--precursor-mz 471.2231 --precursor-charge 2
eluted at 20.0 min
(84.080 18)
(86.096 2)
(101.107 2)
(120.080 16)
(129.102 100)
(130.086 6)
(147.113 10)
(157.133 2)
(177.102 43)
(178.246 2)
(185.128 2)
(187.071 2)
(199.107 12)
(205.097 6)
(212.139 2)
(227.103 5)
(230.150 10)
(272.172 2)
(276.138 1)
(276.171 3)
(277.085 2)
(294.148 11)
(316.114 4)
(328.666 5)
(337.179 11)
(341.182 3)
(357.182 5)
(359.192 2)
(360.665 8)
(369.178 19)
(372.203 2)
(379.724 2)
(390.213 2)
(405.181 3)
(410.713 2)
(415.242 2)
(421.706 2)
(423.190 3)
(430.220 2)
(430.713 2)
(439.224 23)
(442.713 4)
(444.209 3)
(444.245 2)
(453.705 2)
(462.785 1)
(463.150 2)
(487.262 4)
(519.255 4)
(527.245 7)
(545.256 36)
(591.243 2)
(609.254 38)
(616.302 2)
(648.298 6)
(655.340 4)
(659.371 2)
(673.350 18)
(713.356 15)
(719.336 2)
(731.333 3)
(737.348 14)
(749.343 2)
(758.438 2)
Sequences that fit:
* GFKGEEM(+15.99)K (prob. 99%)
Mass error: -0.8 ppm; Share of listed intensity explained: 81%; Bonds covered: 7 of 7; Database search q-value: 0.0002; Neutral mass: 940.432 Da; Peptide ends: one end was not made by the enzyme
Matched peaks: 84.08: K-NH3 immonium | 101.11: K immonium | 120.08: F immonium | 129.10: y1-H2O | 130.09: y1-NH3 | 147.11: y1 | 177.10: a2 | 205.10: b2 | 230.15: y2-CH4SO | 276.14: y2-H2O | 294.15: y2 | 316.11: internal-GEE | 337.18: y6-CH4SO++ | 359.19: y3-CH4SO | 360.67: y6-NH3++ | 369.18: y6++ | 372.20: b4-H2O | 390.21: b4 | 405.18: y3-H2O | 410.71: y7-CH4SO++ | 423.19: y3 | 439.22: precursor-CH4SO++ | 442.71: y7++ | 444.21: internal-KGEE | 463.15: internal-GEEM(+15.99) | 519.26: b5 | 545.26: y5-CH4SO | 591.24: y5-H2O | 609.25: y5 | 648.30: b6 | 673.35: y6-CH4SO | 719.34: y6-H2O | 731.33: b7-CH4SO | 737.35: y6

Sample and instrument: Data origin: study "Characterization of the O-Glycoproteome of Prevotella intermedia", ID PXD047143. The sample derives from Prevotella intermedia ATCC 25611 = DSM 20706. Conditions of this sample: strain: ATCC 25611. Proteolytic enzyme: trypsin. Tandem mass spectra were obtained on Orbitrap Fusion Lumos.